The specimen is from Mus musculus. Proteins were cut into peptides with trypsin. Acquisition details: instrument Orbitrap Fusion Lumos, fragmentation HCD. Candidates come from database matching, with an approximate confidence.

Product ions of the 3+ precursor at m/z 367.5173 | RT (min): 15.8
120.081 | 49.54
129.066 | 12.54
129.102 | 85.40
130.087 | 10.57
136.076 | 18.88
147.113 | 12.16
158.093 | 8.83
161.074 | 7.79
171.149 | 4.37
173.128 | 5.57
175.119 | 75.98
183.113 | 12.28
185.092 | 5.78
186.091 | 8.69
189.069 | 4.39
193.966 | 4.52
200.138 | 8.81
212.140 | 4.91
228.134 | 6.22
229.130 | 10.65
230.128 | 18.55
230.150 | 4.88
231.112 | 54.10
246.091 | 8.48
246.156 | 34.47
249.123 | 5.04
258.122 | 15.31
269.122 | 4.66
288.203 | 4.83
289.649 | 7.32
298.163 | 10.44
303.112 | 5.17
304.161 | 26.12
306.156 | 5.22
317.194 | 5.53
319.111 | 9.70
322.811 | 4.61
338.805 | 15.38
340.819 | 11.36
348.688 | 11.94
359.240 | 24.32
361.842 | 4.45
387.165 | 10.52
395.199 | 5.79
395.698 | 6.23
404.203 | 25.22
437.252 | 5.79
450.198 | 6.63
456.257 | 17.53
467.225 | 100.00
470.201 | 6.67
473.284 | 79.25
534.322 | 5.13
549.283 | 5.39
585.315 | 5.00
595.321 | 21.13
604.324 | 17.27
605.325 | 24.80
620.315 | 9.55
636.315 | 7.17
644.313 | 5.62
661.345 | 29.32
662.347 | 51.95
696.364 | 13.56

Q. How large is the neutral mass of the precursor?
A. The expression (m/z − 1.00728) × 3 evaluates to 1099.530 Da.

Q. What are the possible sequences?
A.
1. QFETKYER - very high

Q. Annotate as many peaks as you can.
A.
120.081 imm. F
136.076 imm. Y
158.093 y1-NH3
175.119 y1
258.122 b2-H2O
289.649 y4-NH3(2+)
298.163 y4(2+)
304.161 y2
348.688 y5(2+)
361.842 prec-NH3(3+)
387.165 b3-H2O
404.203 y6-H2O(2+)
450.198 y3-NH3
467.225 y3
595.321 y4
696.364 y5

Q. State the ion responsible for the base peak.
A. The peak at m/z 467.225 is the ion y3, which here means the last 3 residues (YER), charge 1+.

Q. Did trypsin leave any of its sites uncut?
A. 1 in total, after K5.